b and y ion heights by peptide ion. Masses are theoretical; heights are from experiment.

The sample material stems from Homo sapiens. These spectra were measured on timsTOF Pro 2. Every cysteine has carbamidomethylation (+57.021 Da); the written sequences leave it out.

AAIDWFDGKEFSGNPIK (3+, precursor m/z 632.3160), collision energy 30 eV
357.250	43	y3
371.193	33	b4
381.711	11	y7^2
471.293	20	y4
510.280	11	y9^2
528.314	36	y5
538.790	62	y10^2
596.304	70	y11^2
615.346	78	y6
640.801	20	b11^2
669.838	88	y12^2
704.340	11	b6
762.414	55	y7
762.878	92	y13^2
820.391	100	y14^2
876.933	52	y15^2
891.457	85	y8
912.452	30	y16^2
1019.552	25	y9
1076.573	56	y10
1133.526	20	b10
1191.600	41	y11
1338.669	30	y12
1639.775	12	y14

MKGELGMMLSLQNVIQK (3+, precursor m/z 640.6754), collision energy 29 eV
374.180	50	b7^2
388.255	86	y3
421.758	32	y7^2
446.207	71	b4
487.324	15	y4
496.242	100	b9^2
521.816	42	y9^2
539.758	40	b10^2
559.291	85	b5
596.300	44	b11^2
601.367	17	y5
616.312	14	b6
729.425	92	y6
747.353	65	b7
842.509	33	y7
878.393	54	b8
929.541	82	y8
991.477	39	b9
1042.625	35	y9
1078.509	35	b10
1191.593	29	b11
1319.652	33	b12

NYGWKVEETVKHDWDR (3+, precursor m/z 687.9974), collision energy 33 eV
278.114	54	b2
335.135	27	b3
364.659	44	y5^2
428.707	98	y6^2
476.225	18	y3
478.241	42	y7^2
528.765	36	y8^2
591.252	32	y4
593.286	100	y9^2
649.309	35	b5
657.807	76	y10^2
707.341	62	y11^2
728.311	38	y5
748.378	17	b6
771.389	38	y12^2
856.406	46	y6
864.429	45	y13^2
892.939	34	y14^2
955.474	27	y7
1056.522	30	y8
1107.510	10	b9
1185.565	18	y9
1206.579	9	b10
1314.607	8	y10
1334.674	35	b11
1413.676	10	y11

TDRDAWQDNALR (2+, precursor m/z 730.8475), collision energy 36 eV
473.283	93	y4
488.210	100	b4
559.247	33	b5
902.448	35	y7
973.485	32	y8
988.412	71	b8
1088.512	37	y9

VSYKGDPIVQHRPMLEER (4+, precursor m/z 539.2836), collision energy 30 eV
304.162	56	y2
374.187	13	b7^2
465.745	60	y7^2
478.266	14	b4
480.263	22	b9^2
534.274	44	y8^2
535.287	36	b5
546.288	24	y4
598.304	100	y9^2
647.838	97	y10^2
650.314	99	b6
677.329	31	y5
704.380	31	y11^2
747.367	32	b7
752.906	22	y12^2
774.381	66	y6
810.420	27	y13^2
838.930	100	y14^2
860.451	32	b8
861.461	44	b15^2
902.978	16	y15^2
930.483	58	y7
959.520	34	b9

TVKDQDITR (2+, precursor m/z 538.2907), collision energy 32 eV
389.251	46	y3
504.278	52	y4
632.336	57	y5
687.331	22	b6
747.363	48	y6
875.458	100	y7

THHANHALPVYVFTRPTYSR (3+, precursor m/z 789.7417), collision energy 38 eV
376.173	100	b3
490.246	46	b9^2
514.270	68	y8^2
561.253	14	b5
621.312	55	b11^2
623.315	88	y5
645.336	80	y10^2
670.847	38	b12^2
698.312	18	b6
743.396	57	y12^2
744.381	18	b13^2
799.938	15	y13^2
835.457	19	y14^2
996.526	58	y17^2
1485.785	62	y12

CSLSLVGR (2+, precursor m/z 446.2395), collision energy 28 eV
175.119	14	y1
248.070	47	b2
331.209	18	y3
361.154	11	b3
444.293	38	y4
531.325	100	y5
644.409	61	y6
731.441	15	y7

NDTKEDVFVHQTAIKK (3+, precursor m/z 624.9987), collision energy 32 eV
230.077	49	b2
275.208	60	y2
331.125	20	b3
388.292	8	y3
413.251	93	y7^2
459.220	11	b4
462.785	21	y8^2
475.217	31	b8^2
536.319	20	y9^2
560.377	38	y5
585.853	80	y10^2
588.262	18	b5
593.280	28	b10^2
643.367	31	y11^2
657.310	100	b11^2
688.435	62	y6
703.289	45	b6
707.833	32	b12^2
707.888	62	y12^2
743.352	19	b13^2
771.936	38	y13^2
799.894	60	b14^2
802.358	48	b7
822.459	61	y14^2
825.494	66	y7
863.942	19	b15^2
924.562	8	y8
949.426	32	b8
1048.495	19	b9
1071.631	84	y9
1185.553	33	b10
1285.726	28	y11
1313.612	39	b11
1414.660	19	b12

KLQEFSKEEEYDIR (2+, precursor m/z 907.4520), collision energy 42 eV
288.203	87	y2
566.293	69	y4
646.356	100	b5
695.336	79	y5
1168.548	82	y9
1315.616	26	y10
1444.659	56	y11
1526.701	51	b12

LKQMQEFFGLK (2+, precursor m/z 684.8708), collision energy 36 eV
317.218	74	y3
370.245	12	b3
464.287	44	y4
501.285	100	b4
611.355	58	y5
740.398	82	y6
758.387	12	b6
868.456	82	y7
905.455	24	b7
999.497	56	y8
1109.545	26	b9
1127.555	58	y9

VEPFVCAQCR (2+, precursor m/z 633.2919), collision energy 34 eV
335.150	44	y2
463.208	16	y3
473.239	35	b4
534.245	45	y4
572.308	17	b5
694.276	100	y5
793.344	16	y6
940.413	16	y7
1037.466	26	y8
1166.508	29	y9

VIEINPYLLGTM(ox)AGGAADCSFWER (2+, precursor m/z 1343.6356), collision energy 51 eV
490.241	100	y3
569.329	60	b5
942.529	75	b8
1055.614	29	b9
1255.516	35	y11
1326.553	14	y12
1431.755	13	b13
1631.658	14	y15

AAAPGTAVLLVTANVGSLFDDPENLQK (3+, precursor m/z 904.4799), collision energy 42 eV
388.255	14	y3
469.241	71	b6
553.262	59	y9^2
639.346	100	b8
728.394	60	y6
843.421	15	y7
865.514	86	b10
958.448	27	y8
1105.516	36	y9
1218.600	18	y10
1250.710	14	b14
1305.632	13	y11
1362.654	56	y12